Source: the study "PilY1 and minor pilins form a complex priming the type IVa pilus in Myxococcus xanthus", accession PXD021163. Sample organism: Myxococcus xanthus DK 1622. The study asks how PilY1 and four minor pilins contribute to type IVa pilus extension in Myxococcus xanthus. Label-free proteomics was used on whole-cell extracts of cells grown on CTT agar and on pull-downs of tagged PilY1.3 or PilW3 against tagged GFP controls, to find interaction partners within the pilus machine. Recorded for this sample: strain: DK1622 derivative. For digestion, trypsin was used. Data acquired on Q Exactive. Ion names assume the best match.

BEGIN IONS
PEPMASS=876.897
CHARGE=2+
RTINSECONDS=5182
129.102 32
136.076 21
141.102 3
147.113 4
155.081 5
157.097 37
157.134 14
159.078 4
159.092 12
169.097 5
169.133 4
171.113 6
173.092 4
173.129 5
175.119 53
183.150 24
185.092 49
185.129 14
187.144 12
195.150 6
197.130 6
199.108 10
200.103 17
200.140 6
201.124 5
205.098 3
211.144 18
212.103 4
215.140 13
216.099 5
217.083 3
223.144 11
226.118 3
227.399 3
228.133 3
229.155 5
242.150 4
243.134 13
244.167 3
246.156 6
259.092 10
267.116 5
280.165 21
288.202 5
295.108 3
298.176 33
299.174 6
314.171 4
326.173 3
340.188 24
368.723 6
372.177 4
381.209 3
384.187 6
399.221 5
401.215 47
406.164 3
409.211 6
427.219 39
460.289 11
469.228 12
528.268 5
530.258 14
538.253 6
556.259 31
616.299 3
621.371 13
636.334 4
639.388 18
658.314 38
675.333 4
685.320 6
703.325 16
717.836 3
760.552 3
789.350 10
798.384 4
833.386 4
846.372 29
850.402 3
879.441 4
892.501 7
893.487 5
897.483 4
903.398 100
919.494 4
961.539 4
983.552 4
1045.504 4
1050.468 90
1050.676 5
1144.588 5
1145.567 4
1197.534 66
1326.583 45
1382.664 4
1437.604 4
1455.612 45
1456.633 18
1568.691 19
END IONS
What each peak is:
a(2)+: 157.097
y(1)+: 175.119
int. PL-CO: 183.150
b(2)+: 185.092
int. FG: 205.098
int. PL: 211.144
int. LE-CO: 215.140
int. LE: 243.134
int. EE: 259.092
b(3)-H2O+: 280.165
b(3)+: 298.176
int. PLE: 340.188
int. LEE: 372.177
y(3)-NH3+: 384.187
a(4)+: 399.221
y(3)+: 401.215
int. EEF: 406.164
b(4)-H2O+: 409.211
b(4)+: 427.219
int. PLEE: 469.228
a(5)+: 528.268
y(4)+: 530.258
b(5)-H2O+: 538.253
b(5)+: 556.259
int. PLEEF: 616.299
y(6)+: 658.314
a(6)+: 675.333
b(6)-H2O+: 685.320
b(6)+: 703.325
y(7)+: 789.350
y(15)++: 833.386
y(8)+: 846.372
b(7)+: 850.402
y(9)+: 903.398
y(10)+: 1050.468
y(11)+: 1197.534
y(12)+: 1326.583
y(13)-H2O+: 1437.604
y(13)+: 1455.612
y(14)+: 1568.691
Proposed sequence: SPLEEFFGGMGAEPER [99%]
Mods: none | Elemental formula: C77H113N19O26S | Theoretical neutral mass: 1751.7825 Da | Intensity explained: 70% | Bond coverage: 13 of 15 | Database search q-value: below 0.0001 | Protein's organism: Myxococcus xanthus | Observed mass: 1751.779 Da | Residues whose order the peaks leave open: G11-A12, P14-E15